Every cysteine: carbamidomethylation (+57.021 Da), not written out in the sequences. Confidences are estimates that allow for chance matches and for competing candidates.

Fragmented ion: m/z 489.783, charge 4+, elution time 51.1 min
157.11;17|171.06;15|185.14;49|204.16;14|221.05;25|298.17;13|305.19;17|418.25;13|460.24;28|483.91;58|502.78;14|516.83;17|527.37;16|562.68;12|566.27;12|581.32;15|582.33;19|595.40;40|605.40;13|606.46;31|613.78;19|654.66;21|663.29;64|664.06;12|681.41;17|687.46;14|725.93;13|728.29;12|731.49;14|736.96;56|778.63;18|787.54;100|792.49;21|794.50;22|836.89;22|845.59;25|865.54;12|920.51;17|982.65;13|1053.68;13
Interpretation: VALVTFNSAAHNK[Label:13C(6)15N(2)]PSLIR[Label:13C(6)15N(4)]
Est. probability: 99%
PTMs: a heavy SILAC label on K13 and a heavy SILAC label on R18
Bonds covered: 14 of 17
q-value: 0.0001
Taxon: Homo sapiens
Observed mass: 1955.103 Da
Order taken from the database: V1-A2, P14-L16
Peaks accounted for: 787.54 y14^2 | 663.29 y12^2 | 736.96 y13^2 | 185.14 y1 | 595.40 y5 | 606.46 y11^2 | 845.59 y7 | 836.89 y15^2 | 613.78 b12^2 or y17-18^3 | 778.63 y14-18^2 | 681.41 b13^2 | 527.37 y9^2 | 171.06 b2 | 731.49 y6 | 982.65 y8 | 298.17 y2 | 1053.68 y9 | 562.68 y10^2

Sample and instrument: Species sampled: Homo sapiens. Recorded for this sample: strain: HEK293 Flp-In T-REx; material: whole cell lysate; medium: SILAC DMEM high glucose with 10% dialyzed FBS; time: 72 h after siRNA transfection; silac mix: TRABD siRNA versus non-targeting siRNA. Digested with trypsin. The fragmentation method was HCD, and the measurements were made on Orbitrap Ascend. The fragment scans are low resolution (about ±0.5 m/z).